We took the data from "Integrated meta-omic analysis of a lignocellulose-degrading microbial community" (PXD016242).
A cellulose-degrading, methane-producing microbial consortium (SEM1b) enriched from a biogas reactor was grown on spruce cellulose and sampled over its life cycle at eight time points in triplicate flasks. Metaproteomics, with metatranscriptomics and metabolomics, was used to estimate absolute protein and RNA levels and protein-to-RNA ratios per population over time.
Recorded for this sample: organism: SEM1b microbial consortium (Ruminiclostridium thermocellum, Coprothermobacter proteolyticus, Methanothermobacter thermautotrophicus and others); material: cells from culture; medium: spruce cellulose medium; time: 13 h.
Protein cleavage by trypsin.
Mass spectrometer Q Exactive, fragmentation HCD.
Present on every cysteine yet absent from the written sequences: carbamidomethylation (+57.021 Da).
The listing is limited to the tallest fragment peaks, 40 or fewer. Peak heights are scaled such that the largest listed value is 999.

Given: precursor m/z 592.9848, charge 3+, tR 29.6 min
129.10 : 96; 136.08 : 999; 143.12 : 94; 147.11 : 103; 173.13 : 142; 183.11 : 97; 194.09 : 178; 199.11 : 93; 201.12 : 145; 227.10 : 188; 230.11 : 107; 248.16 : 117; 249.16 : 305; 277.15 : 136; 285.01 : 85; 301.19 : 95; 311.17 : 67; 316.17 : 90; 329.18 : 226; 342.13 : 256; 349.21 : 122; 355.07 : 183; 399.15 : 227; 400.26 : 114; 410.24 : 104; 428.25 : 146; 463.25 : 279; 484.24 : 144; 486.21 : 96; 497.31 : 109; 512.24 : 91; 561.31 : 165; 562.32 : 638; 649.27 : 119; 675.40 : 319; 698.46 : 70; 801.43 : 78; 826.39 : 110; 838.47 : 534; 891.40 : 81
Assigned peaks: 136.08 (immonium Y), 562.32 (y5), 838.47 (y7), 675.40 (y6), 249.16 (int(IY-CO)), 463.25 (y4), 342.13 (int(PED)), 399.15 (int(PEDG)), 329.18 (b4), 227.10 (int(PE)), 428.25 (b5), 201.12 (b2), 173.13 (a2), 277.15 (int(IY)), 349.21 (y3), 248.16 (y2), 400.26 (a5), 826.39 (b9), 230.11 (int(TAG)), 410.24 (b5-H2O), 147.11 (y1), 183.11 (b2-H2O), 129.10 (y1-H2O), 301.19 (a4), 199.11 (int(PE-CO)), 512.24 (int(PEDGI)), 311.17 (b4-H2O)
Sequences that fit:
  VTAGVPEDGIYIVNTTK [high, 99%]
Elemental formula: C79H129N19O27
Theoretical neutral mass: 1775.9305 Da
Error: +1.1 ppm
Matched intensity: 80%
Source protein: Pyruvate synthase subunit PorC (porC, F4LRY6)
Species: Tepidanaerobacter acetatoxydans
Measured neutral mass: 1775.933 Da